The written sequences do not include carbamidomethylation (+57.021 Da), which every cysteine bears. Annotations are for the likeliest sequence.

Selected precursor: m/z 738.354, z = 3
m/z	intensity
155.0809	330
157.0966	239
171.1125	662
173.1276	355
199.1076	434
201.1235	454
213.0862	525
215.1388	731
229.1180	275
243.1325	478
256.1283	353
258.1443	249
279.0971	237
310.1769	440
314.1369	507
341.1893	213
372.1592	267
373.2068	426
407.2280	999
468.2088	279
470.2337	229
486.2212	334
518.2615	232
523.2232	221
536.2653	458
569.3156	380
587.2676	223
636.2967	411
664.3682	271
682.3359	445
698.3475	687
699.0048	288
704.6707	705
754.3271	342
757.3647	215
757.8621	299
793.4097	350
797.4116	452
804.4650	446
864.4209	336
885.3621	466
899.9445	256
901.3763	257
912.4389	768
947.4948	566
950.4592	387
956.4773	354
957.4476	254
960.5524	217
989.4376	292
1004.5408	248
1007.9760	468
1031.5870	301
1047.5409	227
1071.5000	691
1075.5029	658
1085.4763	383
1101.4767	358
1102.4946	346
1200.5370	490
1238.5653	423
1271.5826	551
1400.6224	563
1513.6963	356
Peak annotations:
| m/z | ion |
|---|---|
| 310.1769 | y2 +YK |
| 407.2280 | y3 +P |
| 536.2653 | y4 +E |
| 664.3682 | y5 +K |
| 793.4097 | y6 +E |
| 956.4773 | y7 +Y |
| 1071.5000 | y8 +D |
| 1200.5370 | y9 +E |
| 1271.5826 | y10 +A |
| 636.2967 | y10^2 |
| 1400.6224 | y11 +E |
| 1513.6963 | y12 +L |
| 757.3647 | y12^2 |
| 864.4209 | y14^2 +TL |
| 899.9445 | y15^2 +A |
| 950.4592 | y16^2 +T |
| 1007.9760 | y17^2 +D |
| 704.6707 | y18^3 +P |
| 199.1076 | b2 +TP |
| 314.1369 | b3 +D |
| 486.2212 | b5 +TA |
| 587.2676 | b6 +T |
| 518.2615 | y4-H2O |
| 470.2337 | y7-NH3^2 |
| 468.2088 | b5-H2O |
| 682.3359 | b7-H2O |
| 171.1125 | a2 |
| 213.0862 | PD internal |
| 215.1388 | TL internal |
| 243.1325 | LE internal |
| 258.1443 | EK internal |
| 279.0971 | DY internal |
| 757.8621 | y12^2 iso1 |
Top hit: TPDTATLLEAEDYEKEPYK 99%
PTMs: none
Explained intensity: 55%
Backbone bonds with an ion: 17 of 18
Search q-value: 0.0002
Protein match: Beta sliding clamp (dnaN, O67725)
Protein positions: 337-355
Organism: Aquifex aeolicus
Peptide ends: one end was not made by the enzyme
Stretches of unproven order: Y18-K19

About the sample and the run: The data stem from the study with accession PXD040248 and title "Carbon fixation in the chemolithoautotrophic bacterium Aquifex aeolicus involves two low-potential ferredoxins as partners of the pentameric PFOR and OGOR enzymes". Sample from Aquifex aeolicus. Sample conditions: strain: VF5; material: cells; medium: SME mineral medium with thiosulfate under H2/CO2; time: late exponential phase; extract: total protein extract (5% SDS), S-Trap digestion. Enzyme: trypsin. Instrument: Q Exactive (fragmentation by HCD).